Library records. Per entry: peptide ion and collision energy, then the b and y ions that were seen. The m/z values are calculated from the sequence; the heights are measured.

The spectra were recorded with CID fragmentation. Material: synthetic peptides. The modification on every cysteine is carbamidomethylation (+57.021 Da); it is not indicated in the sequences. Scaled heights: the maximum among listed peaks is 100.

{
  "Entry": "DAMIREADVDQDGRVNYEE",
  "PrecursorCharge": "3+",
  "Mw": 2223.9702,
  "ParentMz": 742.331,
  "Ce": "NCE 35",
  "x": [277.103, 294.152, 318.112, 394.192, 405.193, 431.196, 433.704, 440.166, 451.705, 491.217, 501.240, 554.209, 555.247, 558.753, 587.297, 612.760, 622.782, 653.278, 662.294, 680.296, 716.340, 719.808, 755.326, 786.857, 787.377, 809.379, 819.848, 836.391, 866.400, 893.413, 897.898, 902.404, 954.440, 974.945, 981.427, 1001.472, 1019.960, 1039.466, 1055.479, 1109.486, 1116.499, 1224.513, 1244.558, 1323.581, 1359.584, 1438.608],
  "height": [4, 1, 1, 1, 1, 1, 1, 5, 1, 1, 3, 6, 3, 3, 1, 4, 5, 6, 1, 7, 1, 2, 1, 25, 25, 1, 1, 37, 4, 46, 3, 5, 1, 83, 3, 5, 3, 100, 1, 1, 2, 2, 1, 1, 1, 1],
  "ann": ["y2+", "b5++", "b3+", "b7++", "y6++", "b4+", "y7++", "y3+", "b8++", "y8++", "b9++", "y4+", "y9++", "b10++", "b5+", "y10++", "b11++", "y5+", "y11++", "b12++", "b6+", "y12++", "y13++", "b14++", "b7+", "y6+", "y14++", "b15++", "y7+", "b16++", "y15++", "b8+", "y16++", "b17++", "y8+", "b9+", "y17++", "b18++", "y18++", "y9+", "b10+", "y10+", "b11+", "y11+", "b12+", "y12+"]
}

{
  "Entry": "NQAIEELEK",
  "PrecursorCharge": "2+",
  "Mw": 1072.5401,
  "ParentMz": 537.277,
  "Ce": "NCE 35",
  "x": [243.109, 259.645, 276.155, 314.146, 324.166, 389.239, 416.227, 427.230, 480.256, 518.282, 556.273, 647.325, 685.315, 760.409, 798.399, 831.446, 927.442, 959.504],
  "height": [32, 1, 2, 21, 1, 3, 1, 12, 5, 7, 3, 31, 1, 41, 3, 100, 4, 1],
  "ann": ["b2+", "y4++", "y2+", "b3+", "y5++", "y3+", "y7++", "b4+", "y8++", "y4+", "b5+", "y5+", "b6+", "y6+", "b7+", "y7+", "b8+", "y8+"]
}

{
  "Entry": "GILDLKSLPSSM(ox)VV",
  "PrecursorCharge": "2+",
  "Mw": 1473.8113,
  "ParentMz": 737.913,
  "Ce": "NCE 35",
  "x": [217.155, 284.197, 364.190, 364.221, 399.224, 451.222, 469.289, 482.263, 512.308, 538.254, 556.322, 596.318, 629.839, 635.307, 640.403, 652.860, 679.373, 709.402, 727.435, 748.391, 835.423, 840.519, 937.572, 963.518, 1024.604, 1076.602, 1111.636, 1191.629, 1258.671, 1304.713, 1357.740],
  "height": [1, 1, 2, 2, 3, 1, 1, 1, 10, 2, 1, 1, 16, 100, 4, 5, 41, 1, 3, 4, 6, 97, 4, 7, 3, 3, 3, 4, 5, 1, 1],
  "ann": ["y2+", "b3+", "y3+", "b7++", "b4+", "y4+", "b9++", "y9++", "b5+", "y5+", "b11++", "y11++", "b12++", "y6+", "b6+", "y12++", "b13++", "y13++", "b7+", "y7+", "y8+", "b8+", "b9+", "y9+", "b10+", "y10+", "b11+", "y11+", "b12+", "y12+", "b13+"]
}

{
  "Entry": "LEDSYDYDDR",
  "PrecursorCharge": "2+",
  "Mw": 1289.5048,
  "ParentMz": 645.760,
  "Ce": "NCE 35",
  "x": [243.134, 290.146, 342.135, 358.161, 405.173, 423.667, 445.193, 467.183, 568.236, 589.218, 608.256, 683.263, 723.283, 846.326, 886.346, 933.358, 1001.373, 1048.385, 1116.400, 1177.428],
  "height": [21, 9, 1, 10, 10, 1, 7, 1, 17, 3, 12, 39, 10, 27, 5, 23, 9, 100, 2, 5],
  "ann": ["b2+", "y2+", "y5++", "b3+", "y3+", "y6++", "b4+", "y7++", "y4+", "y9++", "b5+", "y5+", "b6+", "y6+", "b7+", "y7+", "b8+", "y8+", "b9+", "y9+"]
}

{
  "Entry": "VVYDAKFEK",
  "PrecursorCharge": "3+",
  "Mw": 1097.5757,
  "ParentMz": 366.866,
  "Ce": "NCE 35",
  "x": [138.581, 147.113, 199.144, 212.116, 276.155, 276.163, 311.682, 338.687, 412.221, 423.224, 450.727, 477.234, 500.261, 548.271, 551.319, 622.356, 676.366, 737.383, 823.435, 900.446],
  "height": [1, 1, 11, 1, 1, 1, 39, 1, 1, 1, 100, 8, 28, 1, 1, 1, 1, 1, 1, 1],
  "ann": ["y2++", "y1+", "b2+", "y3++", "y2+", "y4++", "y5++", "b6++", "b7++", "y3+", "y7++", "b4+", "y8++", "b5+", "y4+", "y5+", "b6+", "y6+", "b7+", "y7+"]
}

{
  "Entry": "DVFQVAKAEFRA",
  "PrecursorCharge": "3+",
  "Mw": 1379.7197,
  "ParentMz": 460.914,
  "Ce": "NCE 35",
  "x": [197.116, 215.103, 246.156, 261.637, 297.156, 361.203, 362.171, 393.224, 394.719, 396.722, 430.237, 446.256, 490.230, 494.759, 510.285, 522.267, 568.293, 583.819, 589.298, 593.304, 633.354, 646.343, 660.335, 721.399, 788.430, 792.436, 859.467, 891.505, 988.510],
  "height": [1, 9, 1, 1, 1, 3, 1, 4, 4, 6, 1, 6, 1, 2, 10, 2, 1, 100, 1, 3, 1, 1, 1, 1, 1, 1, 1, 1, 1],
  "ann": ["y3++", "b2+", "y2+", "y4++", "y5++", "y6++", "b3+", "y3+", "b7++", "y7++", "b8++", "y8++", "b4+", "b9++", "y9++", "y4+", "b10++", "y10++", "b5+", "y5+", "y11++", "b11++", "b6+", "y6+", "b7+", "y7+", "b8+", "y8+", "b9+"]
}

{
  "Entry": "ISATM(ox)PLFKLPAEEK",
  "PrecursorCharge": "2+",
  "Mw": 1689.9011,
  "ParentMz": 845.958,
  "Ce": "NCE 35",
  "x": [272.160, 276.155, 373.208, 405.198, 476.235, 481.271, 503.276, 520.244, 537.813, 573.288, 586.340, 608.344, 617.296, 659.857, 686.372, 708.384, 710.381, 730.380, 745.900, 772.905, 789.416, 814.467, 877.449, 961.535, 1005.544, 1074.619, 1118.628, 1171.672, 1215.681, 1286.718, 1318.708, 1415.760, 1419.755, 1490.792, 1544.803, 1577.824],
  "height": [1, 1, 1, 1, 1, 1, 1, 1, 1, 8, 1, 1, 1, 2, 4, 1, 3, 1, 2, 2, 3, 100, 1, 3, 1, 1, 6, 17, 1, 1, 1, 3, 1, 1, 1, 1],
  "ann": ["b3+", "y2+", "b4+", "y3+", "y4+", "y8++", "b9++", "b5+", "y9++", "y5+", "y10++", "b11++", "b6+", "y11++", "y6+", "b13++", "y12++", "b7+", "y13++", "b14++", "y14++", "y7+", "b8+", "y8+", "b9+", "y9+", "b10+", "y10+", "b11+", "b12+", "y11+", "b13+", "y12+", "y13+", "b14+", "y14+"]
}

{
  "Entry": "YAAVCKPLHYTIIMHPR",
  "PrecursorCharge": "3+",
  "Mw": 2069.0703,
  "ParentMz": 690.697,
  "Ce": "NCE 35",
  "x": [205.119, 235.108, 272.172, 306.145, 327.181, 347.173, 383.723, 405.213, 409.231, 434.247, 452.241, 515.779, 520.771, 540.271, 565.244, 584.308, 602.303, 652.826, 653.355, 693.339, 709.368, 753.424, 766.439, 790.392, 831.431, 833.439, 867.487, 882.974, 899.960, 903.476, 918.492, 948.487, 954.011, 1030.550, 1040.535, 1167.609, 1203.598, 1280.693, 1304.646, 1377.746, 1417.730, 1505.841, 1530.814, 1661.854, 1665.872],
  "height": [1, 17, 10, 21, 1, 1, 1, 7, 16, 1, 1, 8, 9, 27, 4, 14, 21, 13, 62, 1, 19, 21, 53, 1, 17, 100, 46, 55, 27, 5, 91, 1, 12, 27, 9, 2, 1, 1, 1, 5, 1, 1, 1, 1, 1],
  "ann": ["y3++", "b2+", "y2+", "b3+", "y5++", "b6++", "y6++", "b4+", "y3+", "y7++", "b8++", "y8++", "b9++", "y4+", "b5+", "y9++", "b10++", "b11++", "y5+", "b6+", "b12++", "y12++", "y6+", "b7+", "b14++", "y13++", "y7+", "y14++", "b15++", "b8+", "y15++", "b16++", "y16++", "y8+", "b9+", "y9+", "b10+", "y10+", "b11+", "y11+", "b12+", "y12+", "b13+", "b14+", "y13+"]
}

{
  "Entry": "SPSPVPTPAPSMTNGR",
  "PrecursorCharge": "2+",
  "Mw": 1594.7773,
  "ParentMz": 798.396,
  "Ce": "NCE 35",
  "x": [232.140, 272.124, 346.183, 369.177, 417.200, 447.231, 465.727, 468.245, 516.251, 564.777, 578.271, 614.311, 662.838, 665.304, 666.346, 706.354, 762.356, 763.398, 833.393, 834.436, 930.446, 931.488, 1018.520, 1031.494, 1128.547, 1149.561, 1227.615, 1250.609, 1324.668, 1364.651, 1411.700, 1421.673],
  "height": [1, 3, 1, 3, 1, 2, 11, 23, 2, 34, 2, 3, 28, 4, 8, 30, 27, 10, 2, 7, 36, 8, 1, 8, 100, 1, 3, 1, 6, 1, 2, 1],
  "ann": ["y2+", "b3+", "y3+", "b4+", "y8++", "y4+", "y9++", "b5+", "y10++", "y11++", "y5+", "y12++", "y13++", "y6+", "b7+", "y14++", "y7+", "b8+", "y8+", "b9+", "y9+", "b10+", "b11+", "y10+", "y11+", "b12+", "y12+", "b13+", "y13+", "b14+", "y14+", "b15+"]
}

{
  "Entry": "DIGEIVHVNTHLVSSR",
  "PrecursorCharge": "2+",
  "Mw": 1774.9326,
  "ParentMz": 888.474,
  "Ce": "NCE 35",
  "x": [262.151, 286.140, 349.183, 415.182, 432.235, 448.251, 457.246, 506.780, 528.266, 561.336, 575.310, 608.309, 624.844, 627.335, 664.852, 681.386, 698.394, 714.386, 764.394, 774.418, 799.442, 801.418, 830.960, 863.462, 913.485, 977.505, 1012.553, 1078.553, 1149.612, 1215.612, 1248.681, 1328.696, 1361.765, 1427.764, 1514.796, 1547.829, 1601.828],
  "height": [1, 2, 9, 11, 1, 10, 1, 1, 10, 12, 29, 1, 24, 10, 2, 24, 16, 3, 32, 36, 15, 14, 94, 35, 81, 6, 56, 5, 100, 6, 42, 10, 5, 15, 2, 2, 1],
  "ann": ["y2+", "b3+", "y3+", "b4+", "b8++", "y4+", "y8++", "y9++", "b5+", "y5+", "y10++", "b11++", "y11++", "b6+", "b12++", "y12++", "y6+", "b13++", "b7+", "y14++", "y7+", "b15++", "y15++", "b8+", "y8+", "b9+", "y9+", "b10+", "y10+", "b11+", "y11+", "b12+", "y12+", "b13+", "b14+", "y14+", "b15+"]
}

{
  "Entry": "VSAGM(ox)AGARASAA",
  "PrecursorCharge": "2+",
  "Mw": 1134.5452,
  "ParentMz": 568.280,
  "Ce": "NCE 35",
  "x": [161.092, 187.108, 248.124, 258.145, 302.164, 315.166, 319.161, 409.203, 411.200, 439.711, 444.721, 462.202, 475.230, 475.262, 488.237, 518.746, 523.756, 533.239, 546.299, 590.260, 603.321, 661.297, 674.358, 817.398, 821.393, 878.415, 888.436, 949.452, 975.468, 1036.484, 1046.505],
  "height": [1, 4, 6, 2, 1, 3, 8, 9, 5, 9, 24, 13, 84, 84, 79, 27, 100, 26, 16, 4, 71, 12, 56, 31, 15, 32, 33, 22, 23, 4, 2],
  "ann": ["y2+", "b2+", "y3+", "b3+", "y7++", "b4+", "y4+", "b9++", "y9++", "y10++", "b10++", "b5+", "y11++", "y5+", "b11++", "y12++", "b12++", "b6+", "y6+", "b7+", "y7+", "b8+", "y8+", "b9+", "y9+", "y10+", "b10+", "y11+", "b11+", "y12+", "b12+"]
}

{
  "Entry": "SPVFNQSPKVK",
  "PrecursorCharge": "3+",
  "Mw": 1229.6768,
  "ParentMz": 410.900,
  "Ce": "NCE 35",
  "x": [147.113, 185.092, 236.168, 246.181, 284.160, 343.713, 374.276, 400.735, 431.229, 471.329, 474.269, 493.259, 523.803, 542.793, 545.272, 558.361, 572.330, 673.330, 686.420, 760.362, 800.462, 947.531, 985.510],
  "height": [2, 12, 1, 1, 8, 1, 1, 14, 2, 15, 37, 1, 100, 5, 2, 7, 16, 3, 1, 1, 2, 1, 1],
  "ann": ["y1+", "b2+", "y4++", "y2+", "b3+", "y6++", "y3+", "y7++", "b4+", "y4+", "y8++", "b9++", "y9++", "b10++", "b5+", "y5+", "y10++", "b6+", "y6+", "b7+", "y7+", "y8+", "b9+"]
}

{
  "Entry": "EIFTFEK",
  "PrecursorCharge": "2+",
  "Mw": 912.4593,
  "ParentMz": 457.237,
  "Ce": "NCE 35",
  "x": [147.113, 243.134, 276.155, 336.174, 390.202, 392.716, 423.224, 491.250, 524.271, 638.318, 671.340, 767.361, 784.424],
  "height": [6, 7, 25, 59, 1, 1, 79, 1, 100, 1, 75, 1, 1],
  "ann": ["y1+", "b2+", "y2+", "y5++", "b3+", "y6++", "y3+", "b4+", "y4+", "b5+", "y5+", "b6+", "y6+"]
}

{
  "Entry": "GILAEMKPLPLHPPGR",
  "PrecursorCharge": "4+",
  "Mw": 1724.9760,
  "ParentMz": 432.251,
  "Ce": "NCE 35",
  "x": [171.113, 175.119, 213.627, 232.140, 258.485, 282.156, 284.197, 296.180, 328.531, 329.193, 338.698, 355.234, 371.229, 372.210, 387.224, 414.910, 420.736, 426.246, 443.767, 466.604, 477.278, 484.277, 492.293, 519.297, 525.804, 556.340, 556.992, 563.305, 582.346, 615.317, 621.861, 650.876, 676.389, 686.382, 721.900, 743.412, 773.442, 953.549, 983.578],
  "height": [100, 1, 5, 1, 1, 3, 30, 1, 35, 35, 1, 12, 4, 41, 21, 38, 4, 10, 3, 2, 3, 6, 88, 7, 1, 1, 1, 1, 1, 9, 4, 4, 1, 3, 1, 6, 1, 1, 1],
  "ann": ["b2+", "y1+", "y4++", "y2+", "y7+++", "y5++", "b3+", "y8+++", "y9+++", "y3+", "y6++", "b4+", "y10+++", "b7++", "y7++", "y11+++", "b8++", "y4+", "y8++", "b13+++", "b9++", "b5+", "y9++", "y14+++", "b10++", "y10++", "y15+++", "y5+", "b11++", "b6+", "y11++", "b12++", "y6+", "y12++", "y13++", "b7+", "y7+", "b9+", "y9+"]
}